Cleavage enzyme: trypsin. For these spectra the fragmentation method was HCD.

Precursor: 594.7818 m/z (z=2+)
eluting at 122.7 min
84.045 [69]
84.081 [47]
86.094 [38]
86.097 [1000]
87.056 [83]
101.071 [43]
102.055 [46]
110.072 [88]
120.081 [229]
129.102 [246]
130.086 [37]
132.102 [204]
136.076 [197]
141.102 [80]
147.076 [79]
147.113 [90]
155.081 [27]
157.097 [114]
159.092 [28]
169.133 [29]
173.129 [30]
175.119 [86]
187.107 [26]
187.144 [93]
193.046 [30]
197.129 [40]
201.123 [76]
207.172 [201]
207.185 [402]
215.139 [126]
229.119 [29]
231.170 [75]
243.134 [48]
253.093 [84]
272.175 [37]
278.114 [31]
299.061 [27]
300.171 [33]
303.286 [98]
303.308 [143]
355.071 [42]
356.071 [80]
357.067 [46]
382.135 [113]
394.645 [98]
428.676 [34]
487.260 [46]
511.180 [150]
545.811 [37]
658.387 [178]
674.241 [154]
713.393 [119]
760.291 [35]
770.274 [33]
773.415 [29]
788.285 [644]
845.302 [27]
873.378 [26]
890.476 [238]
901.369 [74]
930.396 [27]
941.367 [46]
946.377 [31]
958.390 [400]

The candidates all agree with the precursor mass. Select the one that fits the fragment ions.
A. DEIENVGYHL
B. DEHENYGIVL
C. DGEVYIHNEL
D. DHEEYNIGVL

D: DHEEYNIGVL.

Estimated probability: 0.99
Annotation:
y_1	132.102
y_2	231.170
b_2	253.093
b_3	382.135
b_4	511.180
b_5	674.241
b_6	788.285
b_6++	394.645
b_7	901.369
b_8	958.390
b_6-H2O	770.274
b_8-NH3	941.367
a_6	760.291
a_7	873.378
a_8	930.396
internal GV-CO	129.102
internal GV	157.097
internal YN	278.114
imm(E-H2O)	84.045
imm(L/I)	86.097
imm(N)	87.056
imm(E)	102.055
imm(H)	110.072
imm(Y)	136.076